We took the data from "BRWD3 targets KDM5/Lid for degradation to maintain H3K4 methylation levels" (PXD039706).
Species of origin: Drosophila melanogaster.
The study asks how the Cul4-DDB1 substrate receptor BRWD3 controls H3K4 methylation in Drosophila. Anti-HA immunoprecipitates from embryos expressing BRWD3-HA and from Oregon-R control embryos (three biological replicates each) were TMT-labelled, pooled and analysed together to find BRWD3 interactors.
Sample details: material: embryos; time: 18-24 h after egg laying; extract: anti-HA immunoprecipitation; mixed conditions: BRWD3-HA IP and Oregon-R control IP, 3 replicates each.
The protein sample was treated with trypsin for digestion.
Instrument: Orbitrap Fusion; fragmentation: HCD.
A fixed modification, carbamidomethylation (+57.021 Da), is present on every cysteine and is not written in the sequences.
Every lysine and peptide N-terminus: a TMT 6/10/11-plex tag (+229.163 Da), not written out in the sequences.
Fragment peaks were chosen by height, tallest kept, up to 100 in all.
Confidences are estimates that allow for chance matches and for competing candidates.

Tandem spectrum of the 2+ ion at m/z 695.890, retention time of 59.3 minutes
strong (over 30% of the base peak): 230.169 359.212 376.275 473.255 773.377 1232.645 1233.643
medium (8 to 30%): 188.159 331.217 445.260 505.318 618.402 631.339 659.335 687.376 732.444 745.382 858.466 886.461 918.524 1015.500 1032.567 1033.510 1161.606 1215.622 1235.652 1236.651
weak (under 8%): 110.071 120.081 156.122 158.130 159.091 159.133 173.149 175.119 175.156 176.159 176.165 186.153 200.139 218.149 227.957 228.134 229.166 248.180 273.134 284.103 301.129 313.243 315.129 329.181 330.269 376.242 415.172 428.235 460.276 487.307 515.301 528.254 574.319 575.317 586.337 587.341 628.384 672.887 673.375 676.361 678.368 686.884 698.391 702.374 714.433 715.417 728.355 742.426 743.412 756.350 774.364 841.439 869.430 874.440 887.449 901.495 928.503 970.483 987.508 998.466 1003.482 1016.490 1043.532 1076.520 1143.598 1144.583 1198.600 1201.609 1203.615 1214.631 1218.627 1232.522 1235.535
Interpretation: ENWNLEK
Match confidence: confident
Modifications: only the fixed ones | Formula: C57[13C]8H101N13[15N]2O18 | Calculated mass: 1389.7658 Da | Neutral mass: 1389.765 Da | Residues the ladder does not order: none
Matched peaks: Imm-W = 159.091 | NL-CO internal = 200.139 | NL internal = 228.134 | intact tag = 230.169 | NW-CO internal = 273.134 | NW internal = 301.129 | a1 = 331.217 | b1 = 359.212 | y1 = 376.275 | NWN internal = 415.172 | a2 = 445.260 | b2 = 473.255 | y2-H2O = 487.307 | y2 = 505.318 | NWNL internal = 528.254 | y3 = 618.402 | a3 = 631.339 | b3 = 659.335 | p-H2O++ = 686.884 | p-NH3++ = 687.376 | y4-H2O = 714.433 | y4-NH3 = 715.417 | y4 = 732.444 | a4 = 745.382 | b4-NH3 = 756.350 | b4 = 773.377 | a5 = 858.466 | b5-NH3 = 869.430 | b5 = 886.461 | y5-NH3 = 901.495 | y5 = 918.524 | a6 = 987.508 | b6 = 1015.500 | y6 = 1032.567